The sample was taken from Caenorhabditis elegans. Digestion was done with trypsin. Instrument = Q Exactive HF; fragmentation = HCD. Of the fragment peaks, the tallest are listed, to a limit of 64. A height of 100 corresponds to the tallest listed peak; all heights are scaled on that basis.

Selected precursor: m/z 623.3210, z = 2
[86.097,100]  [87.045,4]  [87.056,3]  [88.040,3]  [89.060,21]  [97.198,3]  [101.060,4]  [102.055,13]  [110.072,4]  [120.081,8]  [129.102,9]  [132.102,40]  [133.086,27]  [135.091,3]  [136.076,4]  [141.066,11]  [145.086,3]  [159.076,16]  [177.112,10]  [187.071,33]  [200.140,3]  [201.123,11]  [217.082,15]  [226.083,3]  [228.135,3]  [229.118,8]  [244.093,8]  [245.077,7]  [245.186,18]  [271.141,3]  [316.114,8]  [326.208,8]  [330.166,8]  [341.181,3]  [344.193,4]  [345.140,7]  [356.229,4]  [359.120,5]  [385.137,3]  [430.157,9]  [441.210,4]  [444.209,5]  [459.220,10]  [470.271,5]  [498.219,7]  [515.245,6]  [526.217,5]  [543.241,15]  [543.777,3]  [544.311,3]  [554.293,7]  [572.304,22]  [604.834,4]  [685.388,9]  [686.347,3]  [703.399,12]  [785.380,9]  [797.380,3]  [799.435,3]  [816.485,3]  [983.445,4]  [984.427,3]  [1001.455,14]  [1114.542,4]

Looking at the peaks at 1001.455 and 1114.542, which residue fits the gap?
Taking the difference yields 113.087, in agreement with leucine or isoleucine (L/I), residue mass 113.084.

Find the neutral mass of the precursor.
Take the m/z, subtract 1.00728, multiply what remains by 2, and you get 1244.627 Da.

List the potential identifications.
ADENLK(+114.04)TDLL - 99%

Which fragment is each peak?
86.10 = immonium L/I, 87.06 = immonium N, 88.04 = immonium D, 102.06 = immonium E, 132.10 = y1+, 159.08 = a2+, 187.07 = b2+, 200.14 = NL-CO internal, 201.12 = DL-CO internal, 217.08 = TD internal, 226.08 = EN-H2O internal, 228.14 = NL internal, 229.12 = DL internal, 244.09 = EN internal, 245.08 = DE internal, 245.19 = y2+, 316.11 = b3+, 330.17 = TDL internal, 344.19 = K(+114.04)T internal, 356.23 = LK(+114.04) internal, 359.12 = DEN internal, 430.16 = b4+, 441.21 = K(+114.04)TD-H2O internal, 459.22 = K(+114.04)TD internal, 470.27 = NLK(+114.04) internal, 515.25 = a5+, 526.22 = b5-NH3+, 543.24 = b5+, 572.30 = LK(+114.04)TD internal, 685.39 = y5-H2O+, 703.40 = y5+, 785.38 = b6+, 816.49 = y6+, 983.45 = b8-H2O+, 984.43 = b8-NH3+, 1001.46 = b8+, 1114.54 = b9+